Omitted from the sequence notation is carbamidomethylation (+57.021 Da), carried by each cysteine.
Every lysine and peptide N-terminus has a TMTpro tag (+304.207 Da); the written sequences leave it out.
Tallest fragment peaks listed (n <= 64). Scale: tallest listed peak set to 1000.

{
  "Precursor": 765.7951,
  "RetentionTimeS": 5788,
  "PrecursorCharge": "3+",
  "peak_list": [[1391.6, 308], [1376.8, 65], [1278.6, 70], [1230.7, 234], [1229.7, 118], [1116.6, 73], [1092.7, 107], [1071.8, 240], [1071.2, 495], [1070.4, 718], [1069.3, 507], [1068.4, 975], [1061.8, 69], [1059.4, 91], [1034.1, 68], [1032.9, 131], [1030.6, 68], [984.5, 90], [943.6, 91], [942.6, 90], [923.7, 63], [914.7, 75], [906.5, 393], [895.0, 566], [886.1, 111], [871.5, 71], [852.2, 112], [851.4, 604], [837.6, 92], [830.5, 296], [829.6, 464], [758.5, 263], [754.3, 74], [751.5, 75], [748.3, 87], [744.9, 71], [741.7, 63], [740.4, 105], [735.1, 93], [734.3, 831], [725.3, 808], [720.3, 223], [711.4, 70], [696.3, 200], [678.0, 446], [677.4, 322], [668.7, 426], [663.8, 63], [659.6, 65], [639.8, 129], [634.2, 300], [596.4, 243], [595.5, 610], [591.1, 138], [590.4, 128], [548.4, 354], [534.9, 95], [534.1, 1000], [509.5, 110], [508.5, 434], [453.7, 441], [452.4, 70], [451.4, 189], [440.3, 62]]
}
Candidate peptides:
#1 TKLDLSSLAYSGK (very high)
Modifications: only the fixed ones
Calculated monoisotopic mass: 2294.3667 Da
Mass error: -1.4 ppm
Share of listed intensity explained: 45%
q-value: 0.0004
Protein match: Frataxin, mitochondrial (FXN, Q16595)
Order taken from the database: T1-D4
Marked peaks: 451.4 y(1) | 508.5 y(2) | 595.5 y(3) | 758.5 y(4) | 829.6 y(5) | 942.6 y(6) | 1116.6 y(8) | 1229.7 y(9) | 534.1 b(4)++ | 590.4 b(5)++ | 634.2 b(6)++ | 677.4 b(7)++ | 734.3 b(8)++ | 851.4 b(10)++ | 895.0 b(11)++ | 740.4 y(4)-H2O | 668.7 b(7)-H2O++ | 452.4 y(1) iso1 | 509.5 y(2) iso1 | 596.4 y(3) iso1 | 830.5 y(5) iso1

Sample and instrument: Sample source (organism): Homo sapiens. Proteome integral solubility alteration (PISA) thermal stability assays were used to find proteins whose thermostability changes with calcium, across human cell lysate, yeast lysate and mouse mitochondria. In these runs, HEK293T lysates treated with EGTA, calcium, magnesium or calcium plus magnesium were heated over a 42-62 °C gradient, and the soluble fractions were TMTpro-multiplexed and fractionated. HEK293T lysate mixed with EGTA, CaCl2, MgCl2 or both, heated 42-62 °C, soluble fraction collected; reduced, alkylated, SP3 cleanup, LysC/trypsin digestion, TMTpro labelling, fractionation; Orbitrap Eclipse LC-MS/MS. The sample: strain: HEK293T; material: cell lysate, soluble fraction after heating; treatment: thermal gradient 42-62 °C (PISA); fraction: 3. Proteins were digested with trypsin. The measurements used Orbitrap Eclipse as the mass spectrometer and CID for fragmentation. Fragments were measured at unit resolution, so match them within 0.5 m/z.